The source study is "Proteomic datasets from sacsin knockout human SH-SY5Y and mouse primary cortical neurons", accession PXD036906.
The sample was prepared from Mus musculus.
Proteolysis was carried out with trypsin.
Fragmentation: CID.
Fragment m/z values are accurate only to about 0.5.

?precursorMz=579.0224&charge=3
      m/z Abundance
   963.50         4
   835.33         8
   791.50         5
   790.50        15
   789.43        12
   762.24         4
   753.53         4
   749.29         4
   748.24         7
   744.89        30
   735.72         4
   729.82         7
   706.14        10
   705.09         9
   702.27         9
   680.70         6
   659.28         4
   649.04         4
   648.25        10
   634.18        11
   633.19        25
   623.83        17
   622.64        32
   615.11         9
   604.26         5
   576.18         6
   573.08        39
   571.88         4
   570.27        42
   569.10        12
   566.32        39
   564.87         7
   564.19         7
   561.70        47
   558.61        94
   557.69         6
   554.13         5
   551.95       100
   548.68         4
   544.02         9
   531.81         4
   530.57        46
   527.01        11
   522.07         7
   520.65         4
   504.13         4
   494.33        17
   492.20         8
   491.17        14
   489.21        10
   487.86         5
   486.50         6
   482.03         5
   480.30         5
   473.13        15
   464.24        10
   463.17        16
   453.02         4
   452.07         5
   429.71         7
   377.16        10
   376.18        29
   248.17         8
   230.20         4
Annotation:
376.18: y1
377.16: y1+i
429.71: b5^2
489.21: y2
494.33: b6^2
551.95: b7^2
569.10: y8^2
570.27: a3
573.08: prec-H2O^3
576.18: y3
633.19: y4
634.18: y4+i
748.24: y5
749.29: y5+i
Peptide call: [TMT6plex]-RVLFLEDGSLK[TMT6plex] (0.98)
Theoretical neutral mass: 1734.0446 Da
Precursor mass error: +0.5 ppm
Intensity explained: 34%
Cleavages seen: 7 of 10
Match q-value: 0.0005
Neutral mass: 1734.045 Da
Residues whose order the peaks leave open: R1-L3, F4-L5